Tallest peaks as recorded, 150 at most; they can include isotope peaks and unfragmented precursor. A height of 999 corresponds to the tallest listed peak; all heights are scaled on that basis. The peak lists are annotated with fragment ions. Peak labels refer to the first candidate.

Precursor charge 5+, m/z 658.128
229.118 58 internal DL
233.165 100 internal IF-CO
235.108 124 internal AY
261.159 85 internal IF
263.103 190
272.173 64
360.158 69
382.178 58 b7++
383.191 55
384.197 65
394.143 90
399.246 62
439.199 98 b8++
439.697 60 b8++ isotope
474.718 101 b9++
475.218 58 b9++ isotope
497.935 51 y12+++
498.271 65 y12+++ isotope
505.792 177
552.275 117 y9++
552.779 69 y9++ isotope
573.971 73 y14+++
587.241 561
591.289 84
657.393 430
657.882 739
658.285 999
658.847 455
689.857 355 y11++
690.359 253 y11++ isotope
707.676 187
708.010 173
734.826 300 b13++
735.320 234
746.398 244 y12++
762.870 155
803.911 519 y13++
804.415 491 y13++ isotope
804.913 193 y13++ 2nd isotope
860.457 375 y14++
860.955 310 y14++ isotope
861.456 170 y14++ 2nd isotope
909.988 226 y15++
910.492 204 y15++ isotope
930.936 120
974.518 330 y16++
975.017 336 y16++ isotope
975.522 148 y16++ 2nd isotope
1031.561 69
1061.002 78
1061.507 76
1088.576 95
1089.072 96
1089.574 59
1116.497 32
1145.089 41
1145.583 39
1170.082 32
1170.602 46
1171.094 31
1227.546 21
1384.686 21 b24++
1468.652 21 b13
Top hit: NTHATTHNAYDLEVIDIFKIEREGESQR
ID confidence: good
Mods: none
Formula: C141H220N42O49
Monoisotopic mass: 3285.6014 Da
Share of listed intensity explained: 50%
Bonds covered: 11 of 27
Protein: Poly [ADP-ribose] polymerase 1 (Parp1, P11103)
Protein's organism: Mus musculus
Order not fixed by the main ion series: N1-H7, Y10-L12, F18-K19, I20-G24, E25-R28

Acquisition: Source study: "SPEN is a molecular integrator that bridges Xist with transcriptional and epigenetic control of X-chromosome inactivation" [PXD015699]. The sample analysed here came from Mus musculus. Sample conditions: material: nuclear extract; extract: GFP-trap immunoprecipitate. Protein cleavage by trypsin. Acquisition: HCD on Q Exactive HF-X.